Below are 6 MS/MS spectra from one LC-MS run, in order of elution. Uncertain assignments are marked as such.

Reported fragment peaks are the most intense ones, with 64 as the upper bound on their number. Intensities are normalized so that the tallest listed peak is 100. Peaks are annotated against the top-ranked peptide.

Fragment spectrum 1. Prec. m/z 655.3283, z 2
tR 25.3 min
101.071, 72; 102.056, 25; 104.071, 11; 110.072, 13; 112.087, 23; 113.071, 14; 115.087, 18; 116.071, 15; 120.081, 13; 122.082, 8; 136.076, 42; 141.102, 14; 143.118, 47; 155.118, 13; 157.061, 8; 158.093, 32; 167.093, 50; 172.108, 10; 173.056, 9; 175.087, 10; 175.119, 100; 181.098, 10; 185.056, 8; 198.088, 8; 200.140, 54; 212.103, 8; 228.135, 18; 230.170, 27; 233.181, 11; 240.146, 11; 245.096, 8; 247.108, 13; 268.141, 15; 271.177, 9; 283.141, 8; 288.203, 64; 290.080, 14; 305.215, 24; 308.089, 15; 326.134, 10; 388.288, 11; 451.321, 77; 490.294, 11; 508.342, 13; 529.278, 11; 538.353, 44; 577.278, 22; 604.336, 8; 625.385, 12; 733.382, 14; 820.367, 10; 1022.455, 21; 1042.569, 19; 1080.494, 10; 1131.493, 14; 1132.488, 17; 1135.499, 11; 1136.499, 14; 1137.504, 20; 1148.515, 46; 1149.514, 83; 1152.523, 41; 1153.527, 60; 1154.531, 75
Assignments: 175.119 -> y1, 288.203 -> y2, 577.278 -> y4, 820.367 -> y7, 490.294 -> b2, 604.336 -> b4, 733.382 -> b5, 1022.455 -> b7, 158.093 -> y1-NH3, 271.177 -> y2-NH3, 101.071 -> immonium Q, 102.056 -> immonium E, 112.087 -> immonium R-NH3, 305.215 -> tag ion
Candidates:
1. [TMTpro]-GQGGEC[Carbamidomethyl]EIR - very high, 99%
Elemental formula: C46[13C]7H89N15[15N]2O19S
Stretches of unproven order: G1-Q2, C6-E7

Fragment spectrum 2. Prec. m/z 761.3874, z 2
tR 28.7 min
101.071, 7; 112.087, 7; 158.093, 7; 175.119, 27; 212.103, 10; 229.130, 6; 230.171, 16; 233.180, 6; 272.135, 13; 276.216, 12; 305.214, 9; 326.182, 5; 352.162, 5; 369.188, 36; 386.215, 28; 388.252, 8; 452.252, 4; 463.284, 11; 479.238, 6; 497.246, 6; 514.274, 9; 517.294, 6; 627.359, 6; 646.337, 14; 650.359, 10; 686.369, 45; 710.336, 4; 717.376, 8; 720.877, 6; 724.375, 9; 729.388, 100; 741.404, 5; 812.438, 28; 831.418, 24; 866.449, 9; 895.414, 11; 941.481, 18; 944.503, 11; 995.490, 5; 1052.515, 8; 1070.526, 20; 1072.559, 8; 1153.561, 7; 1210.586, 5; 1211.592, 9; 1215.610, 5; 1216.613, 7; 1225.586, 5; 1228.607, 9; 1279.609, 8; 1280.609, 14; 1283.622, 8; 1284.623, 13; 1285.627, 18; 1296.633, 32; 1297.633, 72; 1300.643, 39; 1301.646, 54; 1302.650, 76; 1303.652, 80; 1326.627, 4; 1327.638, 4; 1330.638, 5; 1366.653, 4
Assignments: 175.119 -> y1, 386.215 -> y3, 514.274 -> y4, 627.359 -> y5, 741.404 -> y6, 812.438 -> y7, 941.481 -> y8, 1070.526 -> y9, 452.252 -> b1, 710.336 -> b3, 895.414 -> b5, 158.093 -> y1-NH3, 272.135 -> y2-NH3, 369.188 -> y3-NH3, 497.246 -> y4-NH3, 724.375 -> y6-NH3, 1052.515 -> y9-H2O, 517.294 -> b2-CH4SO, 646.337 -> b3-CH4SO, 717.376 -> b4-CH4SO, 831.418 -> b5-CH4SO, 944.503 -> b6-CH4SO, 1072.559 -> b7-CH4SO, 1215.610 -> b8-H2O, 1330.638 -> b9-NH3, 729.388 -> precursor-CH4SO 2+, 101.071 -> immonium Q, 112.087 -> immonium R-NH3, 305.214 -> tag ion, 1216.613 -> b8-H2O isotope
Candidates:
1. [TMTpro]-M[Oxidation]EEANIQPNR - very high, 99%
Elemental formula: C56[13C]7H105N17[15N]2O22S
Stretches of unproven order: P8-N9

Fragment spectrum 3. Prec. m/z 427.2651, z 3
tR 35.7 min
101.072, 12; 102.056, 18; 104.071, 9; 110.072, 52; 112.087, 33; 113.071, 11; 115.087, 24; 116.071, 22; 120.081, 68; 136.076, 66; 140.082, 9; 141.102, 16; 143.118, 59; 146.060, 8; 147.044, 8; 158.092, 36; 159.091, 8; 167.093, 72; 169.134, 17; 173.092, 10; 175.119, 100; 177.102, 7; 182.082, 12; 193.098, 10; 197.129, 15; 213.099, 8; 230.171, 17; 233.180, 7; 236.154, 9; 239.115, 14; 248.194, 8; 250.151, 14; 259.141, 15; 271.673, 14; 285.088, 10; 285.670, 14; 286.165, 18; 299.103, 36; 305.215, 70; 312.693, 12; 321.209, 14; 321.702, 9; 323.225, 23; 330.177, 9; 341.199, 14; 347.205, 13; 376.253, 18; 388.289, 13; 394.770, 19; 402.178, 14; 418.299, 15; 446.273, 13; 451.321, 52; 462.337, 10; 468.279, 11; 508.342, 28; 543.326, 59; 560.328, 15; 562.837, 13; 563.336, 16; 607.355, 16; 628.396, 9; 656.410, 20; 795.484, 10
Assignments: 175.119 -> y1, 347.205 -> y3, 446.273 -> y4, 543.326 -> y5, 656.410 -> y6, 468.279 -> b1, 312.693 -> b2 2+, 158.092 -> y1-NH3, 259.141 -> y2-NH3, 330.177 -> y3-NH3, 795.484 -> y7-NH3, 607.355 -> b2-NH3, 112.087 -> immonium R-NH3, 136.076 -> immonium Y, 305.215 -> tag ion
Candidates:
1. [TMTpro]-YRLPVATR - very high, 99%
Elemental formula: C52[13C]7H99N15[15N]2O14
Stretches of unproven order: A6-T7

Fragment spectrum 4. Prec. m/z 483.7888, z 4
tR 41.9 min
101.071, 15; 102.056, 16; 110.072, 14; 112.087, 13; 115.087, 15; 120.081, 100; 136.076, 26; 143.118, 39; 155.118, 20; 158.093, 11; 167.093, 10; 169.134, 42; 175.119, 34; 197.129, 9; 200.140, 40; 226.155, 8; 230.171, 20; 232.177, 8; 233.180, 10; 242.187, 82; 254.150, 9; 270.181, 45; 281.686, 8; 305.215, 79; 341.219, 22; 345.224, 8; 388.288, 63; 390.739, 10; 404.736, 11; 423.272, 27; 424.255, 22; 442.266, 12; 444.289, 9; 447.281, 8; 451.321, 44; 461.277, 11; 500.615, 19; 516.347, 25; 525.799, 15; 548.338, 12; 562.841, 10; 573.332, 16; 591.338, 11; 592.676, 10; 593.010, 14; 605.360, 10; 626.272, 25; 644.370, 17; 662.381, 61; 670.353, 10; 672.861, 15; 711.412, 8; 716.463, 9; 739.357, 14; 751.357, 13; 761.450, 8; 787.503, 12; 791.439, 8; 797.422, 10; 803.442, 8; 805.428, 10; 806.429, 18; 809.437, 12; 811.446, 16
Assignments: 451.321 -> y1, 562.841 -> y6 2+, 404.736 -> b4 2+, 461.277 -> b5 2+, 525.799 -> b6 2+, 573.332 -> b2-NH3, 644.370 -> b3-NH3, 791.439 -> b4-NH3, 101.071 -> immonium Q, 102.056 -> immonium E, 112.087 -> immonium R-NH3, 120.081 -> immonium F, 305.215 -> tag ion
Candidates:
1. [TMTpro]-REAFLEQFRK[TMTpro] - high, 90%
Elemental formula: C76[13C]14H144N20[15N]4O22
Stretches of unproven order: R1-F4, Q7-R9

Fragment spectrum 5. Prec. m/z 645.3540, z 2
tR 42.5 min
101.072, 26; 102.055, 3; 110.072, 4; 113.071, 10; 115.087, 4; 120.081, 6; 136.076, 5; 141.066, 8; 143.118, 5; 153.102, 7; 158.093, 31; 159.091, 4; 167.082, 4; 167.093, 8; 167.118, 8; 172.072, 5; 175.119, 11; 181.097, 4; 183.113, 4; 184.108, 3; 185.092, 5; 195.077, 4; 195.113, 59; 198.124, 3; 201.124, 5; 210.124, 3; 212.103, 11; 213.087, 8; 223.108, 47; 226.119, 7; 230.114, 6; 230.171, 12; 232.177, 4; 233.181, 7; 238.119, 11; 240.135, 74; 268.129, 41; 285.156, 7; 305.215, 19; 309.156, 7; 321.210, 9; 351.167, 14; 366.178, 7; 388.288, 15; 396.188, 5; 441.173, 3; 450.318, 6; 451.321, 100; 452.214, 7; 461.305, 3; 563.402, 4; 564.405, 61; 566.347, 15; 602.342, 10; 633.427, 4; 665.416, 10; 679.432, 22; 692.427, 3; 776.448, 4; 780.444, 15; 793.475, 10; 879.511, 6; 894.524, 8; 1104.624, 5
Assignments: none
Candidates: unidentified

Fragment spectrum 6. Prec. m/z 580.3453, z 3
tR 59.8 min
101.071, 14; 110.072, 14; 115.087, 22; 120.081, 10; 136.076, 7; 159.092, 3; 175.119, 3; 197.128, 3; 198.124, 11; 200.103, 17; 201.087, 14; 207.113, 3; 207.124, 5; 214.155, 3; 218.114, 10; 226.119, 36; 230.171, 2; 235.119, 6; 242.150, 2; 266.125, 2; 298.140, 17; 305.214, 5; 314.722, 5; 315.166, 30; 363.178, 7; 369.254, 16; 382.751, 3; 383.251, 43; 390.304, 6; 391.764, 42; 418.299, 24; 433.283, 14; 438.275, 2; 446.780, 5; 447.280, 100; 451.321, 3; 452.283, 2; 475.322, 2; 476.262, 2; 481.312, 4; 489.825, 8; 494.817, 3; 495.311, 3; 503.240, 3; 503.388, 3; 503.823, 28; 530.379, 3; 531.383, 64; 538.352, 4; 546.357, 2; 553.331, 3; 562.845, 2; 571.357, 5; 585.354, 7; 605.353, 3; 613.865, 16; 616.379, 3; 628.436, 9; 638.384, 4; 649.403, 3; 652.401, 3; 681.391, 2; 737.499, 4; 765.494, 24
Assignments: 218.114 -> y2, 315.166 -> y3, 418.299 -> b1, 531.383 -> b2, 628.436 -> b3, 765.494 -> b4, 383.251 -> b4 2+, 447.280 -> b5 2+, 503.823 -> b6 2+, 585.354 -> b7 2+, 613.865 -> b8 2+, 200.103 -> y2-H2O, 201.087 -> y2-NH3, 298.140 -> y3-NH3, 438.275 -> b5-H2O 2+, 494.817 -> b6-H2O 2+, 495.311 -> b6-NH3 2+, 605.353 -> b8-NH3 2+, 390.304 -> a1, 503.388 -> a2, 737.499 -> a4, 197.128 -> VP internal, 198.124 -> PQ-CO internal, 207.124 -> PH-CO internal, 214.155 -> QL-CO internal, 226.119 -> PQ internal, 235.119 -> PH internal, 242.150 -> QL internal, 266.125 -> HQ internal, 363.178 -> PHQ internal, 476.262 -> LPHQ internal, 101.071 -> immonium Q, 110.072 -> immonium H, 136.076 -> immonium Y, 305.214 -> tag ion
Candidates:
1. [TMTpro]-LLPHQLYGVVPQA - very high, 99%
Elemental formula: C76[13C]7H132N18[15N]2O20
Stretches of unproven order: Q12-A13

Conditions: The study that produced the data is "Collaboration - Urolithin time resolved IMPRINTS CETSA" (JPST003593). Sample from Homo sapiens. Sample details: strain: HEK293; material: cells; fraction: 18. The peptides result from digestion with trypsin. The spectra come from Q Exactive, and fragmentation was by HCD.